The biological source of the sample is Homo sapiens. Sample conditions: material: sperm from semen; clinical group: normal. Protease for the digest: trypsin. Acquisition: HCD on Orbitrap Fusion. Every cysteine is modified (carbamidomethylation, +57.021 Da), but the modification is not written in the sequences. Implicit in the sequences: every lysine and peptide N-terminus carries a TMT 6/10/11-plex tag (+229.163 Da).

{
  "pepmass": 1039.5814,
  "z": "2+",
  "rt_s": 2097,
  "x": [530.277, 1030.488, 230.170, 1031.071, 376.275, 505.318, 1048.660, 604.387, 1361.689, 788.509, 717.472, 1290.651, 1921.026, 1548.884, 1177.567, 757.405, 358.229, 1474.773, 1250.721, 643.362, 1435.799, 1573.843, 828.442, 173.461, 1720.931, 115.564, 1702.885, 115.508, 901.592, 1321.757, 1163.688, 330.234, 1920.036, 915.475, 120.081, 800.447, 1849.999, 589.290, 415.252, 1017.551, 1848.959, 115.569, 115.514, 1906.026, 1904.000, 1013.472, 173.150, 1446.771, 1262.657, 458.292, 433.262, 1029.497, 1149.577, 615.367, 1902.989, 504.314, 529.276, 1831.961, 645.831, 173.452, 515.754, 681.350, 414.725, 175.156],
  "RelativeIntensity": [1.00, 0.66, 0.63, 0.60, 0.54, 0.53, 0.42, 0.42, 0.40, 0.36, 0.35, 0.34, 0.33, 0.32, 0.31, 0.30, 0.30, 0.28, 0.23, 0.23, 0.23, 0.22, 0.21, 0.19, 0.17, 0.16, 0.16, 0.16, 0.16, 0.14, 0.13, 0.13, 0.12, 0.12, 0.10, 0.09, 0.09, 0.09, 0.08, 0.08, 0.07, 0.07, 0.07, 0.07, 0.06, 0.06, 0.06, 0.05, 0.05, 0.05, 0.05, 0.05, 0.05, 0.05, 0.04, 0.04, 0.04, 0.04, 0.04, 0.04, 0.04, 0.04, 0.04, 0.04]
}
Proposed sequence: QGDINASDFLALVEK
P(correct): 99%
Mods: only the fixed ones; Molecular formula: C87[13C]8H154N20[15N]2O29; Monoisotopic mass: 2077.1461 Da; Cleavages seen: 14 of 14; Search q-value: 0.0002; Observed mass: 2077.148 Da
Annotation: y1 = 376.275 | y2 = 505.318 | y3 = 604.387 | y4 = 717.472 | y5 = 788.509 | y6 = 901.592 | y7 = 1048.660 | y8 = 1163.688 | y9 = 1250.721 | y10 = 1321.757 | y11 = 1435.799 | y12 = 1548.884 | y14 = 1720.931 | b1 = 358.229 | b2 = 415.252 | b3 = 530.277 | b4 = 643.362 | b5 = 757.405 | b6 = 828.442 | b7 = 915.475 | b9 = 1177.567 | b10 = 1290.651 | b11 = 1361.689 | b12 = 1474.773 | b13 = 1573.843 | b14 = 1702.885 | b8-NH3 = 1013.472 | a1 = 330.234 | a4 = 615.367 | a6 = 800.447 | a9 = 1149.577 | a10 = 1262.657 | a12 = 1446.771 | precursor-NH3++ = 1031.071 | imm. F = 120.081 | cleaved tag = 230.170